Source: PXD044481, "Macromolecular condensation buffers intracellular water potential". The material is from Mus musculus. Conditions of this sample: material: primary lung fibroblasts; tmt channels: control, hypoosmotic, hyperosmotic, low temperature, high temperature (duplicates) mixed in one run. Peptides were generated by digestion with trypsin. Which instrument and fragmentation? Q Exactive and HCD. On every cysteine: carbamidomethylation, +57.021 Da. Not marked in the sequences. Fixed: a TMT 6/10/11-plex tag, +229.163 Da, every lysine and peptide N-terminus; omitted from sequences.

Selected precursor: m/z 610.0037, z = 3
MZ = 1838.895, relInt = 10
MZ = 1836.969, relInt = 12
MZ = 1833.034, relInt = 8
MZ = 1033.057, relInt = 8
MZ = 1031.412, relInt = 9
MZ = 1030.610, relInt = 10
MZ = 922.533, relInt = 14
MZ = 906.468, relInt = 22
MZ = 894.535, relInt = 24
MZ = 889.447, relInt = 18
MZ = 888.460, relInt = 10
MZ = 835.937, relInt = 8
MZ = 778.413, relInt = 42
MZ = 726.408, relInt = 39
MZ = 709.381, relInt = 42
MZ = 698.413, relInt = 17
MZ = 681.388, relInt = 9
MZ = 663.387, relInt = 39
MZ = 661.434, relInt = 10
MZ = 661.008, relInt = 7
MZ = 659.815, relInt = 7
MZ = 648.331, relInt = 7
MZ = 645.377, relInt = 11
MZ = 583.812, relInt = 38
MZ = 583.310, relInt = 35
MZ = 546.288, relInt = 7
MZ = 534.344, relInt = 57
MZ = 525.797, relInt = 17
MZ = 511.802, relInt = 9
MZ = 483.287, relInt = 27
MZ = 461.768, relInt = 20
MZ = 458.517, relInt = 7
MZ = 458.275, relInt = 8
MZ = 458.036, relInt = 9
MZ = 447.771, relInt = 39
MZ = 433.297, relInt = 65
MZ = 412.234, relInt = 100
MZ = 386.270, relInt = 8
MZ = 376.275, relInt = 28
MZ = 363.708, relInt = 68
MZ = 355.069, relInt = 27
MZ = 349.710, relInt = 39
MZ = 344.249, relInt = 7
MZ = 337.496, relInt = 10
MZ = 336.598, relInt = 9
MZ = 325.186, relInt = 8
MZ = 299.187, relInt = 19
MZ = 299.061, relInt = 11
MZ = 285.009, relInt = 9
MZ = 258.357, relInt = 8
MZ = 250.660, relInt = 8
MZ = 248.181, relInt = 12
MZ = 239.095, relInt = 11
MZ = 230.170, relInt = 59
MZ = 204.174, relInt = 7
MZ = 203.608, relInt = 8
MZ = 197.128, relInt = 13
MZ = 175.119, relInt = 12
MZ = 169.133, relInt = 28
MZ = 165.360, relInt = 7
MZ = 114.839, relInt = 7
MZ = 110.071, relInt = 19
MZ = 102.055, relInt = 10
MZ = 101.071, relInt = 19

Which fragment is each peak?
376.28 y1; 433.30 y2; 534.34 y3; 663.39 y4; 778.41 y5; 906.47 y6; 386.27 b1; 250.66 b3(2+); 299.19 b4(2+); 726.41 b5; 363.71 b5(2+); 412.23 b6(2+); 922.53 b7; 461.77 b7(2+); 525.80 b8(2+); 583.31 b9(2+); 645.38 y4-18; 888.46 y6-18; 889.45 y6-17; 483.29 b3-17; 709.38 b5-17; 698.41 a5; 894.54 a7; 169.13 int PV-28; 197.13 int PV; 325.19 int PVQ; 101.07 imm. Q; 102.06 imm. E; 230.17 cleaved tag; 583.81 b9(2+) isotope

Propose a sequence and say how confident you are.
RGGPEPVQDETGK
Probability correct: 99%